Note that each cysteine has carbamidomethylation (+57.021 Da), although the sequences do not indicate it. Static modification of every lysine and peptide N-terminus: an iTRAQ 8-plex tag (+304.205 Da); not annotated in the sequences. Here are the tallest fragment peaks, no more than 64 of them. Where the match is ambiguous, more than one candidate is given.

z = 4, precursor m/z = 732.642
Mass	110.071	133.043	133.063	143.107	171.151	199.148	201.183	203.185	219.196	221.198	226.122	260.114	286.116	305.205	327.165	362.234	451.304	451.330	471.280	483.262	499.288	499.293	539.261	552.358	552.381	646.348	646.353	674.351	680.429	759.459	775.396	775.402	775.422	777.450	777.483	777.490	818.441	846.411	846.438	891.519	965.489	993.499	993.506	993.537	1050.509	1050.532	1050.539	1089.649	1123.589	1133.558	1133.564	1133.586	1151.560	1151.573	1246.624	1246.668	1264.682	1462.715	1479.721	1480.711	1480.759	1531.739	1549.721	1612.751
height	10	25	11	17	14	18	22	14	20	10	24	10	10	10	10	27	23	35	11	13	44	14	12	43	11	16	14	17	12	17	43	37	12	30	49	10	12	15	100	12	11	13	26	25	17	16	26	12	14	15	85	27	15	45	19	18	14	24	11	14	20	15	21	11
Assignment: GHFEAFGTLTDCVVVVNPQTK
How sure: 0.99
Competing matches: none in contention
Elemental formula: C117[13C]14H207N33[15N]2O38S
Monoisotopic mass: 2926.5472 Da
Intensity explained: 49%
Bond coverage: 15 of 20
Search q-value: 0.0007
Protein match: RRM domain-containing protein (HNRNPA0, A0ABI7YT43)
Residues: 25-45
Measured neutral mass: 2926.539 Da
Order taken from the database: T10-D11, C12-V14, T20-K21
Marked peaks:
m/z 552.358: y2
m/z 680.429: y3
m/z 777.483: y4
m/z 891.519: y5
m/z 1089.649: y7
m/z 362.234: b1
m/z 499.293: b2
m/z 646.353: b3
m/z 775.402: b4
m/z 846.438: b5
m/z 993.506: b6
m/z 1050.532: b7
m/z 1151.573: b8
m/z 1264.682: b9
m/z 1480.759: b11
m/z 759.459: y4-H2O
m/z 1133.564: b8-H2O
m/z 1246.668: b9-H2O
m/z 674.351: b10-H2O++
m/z 1462.715: b11-H2O
m/z 818.441: a5
m/z 1123.589: a8
m/z 327.165: int. PQT
m/z 110.071: imm H
m/z 133.043: imm C(cam)

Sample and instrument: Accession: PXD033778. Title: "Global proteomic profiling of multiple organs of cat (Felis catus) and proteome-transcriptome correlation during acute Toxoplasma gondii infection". Species: Felis catus. Recorded for this sample: time: 7 days post-infection. Protein digestion was performed with trypsin. The instrument used was TripleTOF 5600.